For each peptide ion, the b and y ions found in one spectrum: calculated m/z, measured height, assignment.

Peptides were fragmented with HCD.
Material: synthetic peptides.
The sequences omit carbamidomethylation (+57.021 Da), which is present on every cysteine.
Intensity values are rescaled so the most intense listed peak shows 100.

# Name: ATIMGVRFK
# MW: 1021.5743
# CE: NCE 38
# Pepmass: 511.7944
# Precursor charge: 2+
M/Z | RelativeIntensity | ion
:--- | :--- | :---
147.113 | 5 | y1
173.092 | 14 | b2
286.176 | 2 | b3
294.181 | 4 | y2
369.210 | 5 | y6²⁺
425.752 | 2 | y7²⁺
450.282 | 5 | y3
549.351 | 4 | y4
606.372 | 68 | y5
737.413 | 100 | y6
850.497 | 27 | y7
951.544 | 3 | y8
$$$$

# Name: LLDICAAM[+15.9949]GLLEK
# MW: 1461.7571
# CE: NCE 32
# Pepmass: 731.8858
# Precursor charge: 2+
M/Z | RelativeIntensity | ion
:--- | :--- | :---
147.113 | 7 | y1
227.175 | 36 | b2
276.155 | 8 | y2
342.202 | 100 | b3
389.239 | 14 | y3
455.286 | 3 | b4
502.324 | 3 | y4
504.746 | 10 | y9²⁺
559.345 | 16 | y5
561.288 | 2 | y10²⁺
706.380 | 10 | y6
777.417 | 16 | y7
848.455 | 22 | y8
961.448 | 2 | b9
1008.485 | 37 | y9
1121.569 | 8 | y10
1236.596 | 20 | y11
1349.680 | 2 | y12
$$$$

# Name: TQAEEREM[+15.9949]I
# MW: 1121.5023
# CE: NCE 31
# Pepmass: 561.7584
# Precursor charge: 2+
M/Z | RelativeIntensity | ion
:--- | :--- | :---
132.102 | 2 | y1
230.114 | 49 | b2
279.137 | 2 | y2
301.151 | 8 | b3
496.211 | 1 | b8²⁺
564.281 | 5 | y4
693.324 | 19 | y5
715.337 | 2 | b6
822.366 | 26 | y6
844.380 | 2 | b7
893.403 | 100 | y7
991.415 | 1 | b8
1021.462 | 2 | y8
$$$$

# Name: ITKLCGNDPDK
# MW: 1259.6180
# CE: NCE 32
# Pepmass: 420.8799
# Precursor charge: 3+
M/Z | RelativeIntensity | ion
:--- | :--- | :---
147.113 | 27 | y1
215.139 | 4 | b2
262.140 | 19 | y2
343.234 | 15 | b3
359.193 | 100 | y3
394.210 | 1 | b7²⁺
456.318 | 1 | b4
474.219 | 7 | y4
523.750 | 13 | y9²⁺
574.274 | 22 | y10²⁺
588.262 | 3 | y5
645.284 | 18 | y6
805.315 | 30 | y7
918.399 | 46 | y8
$$$$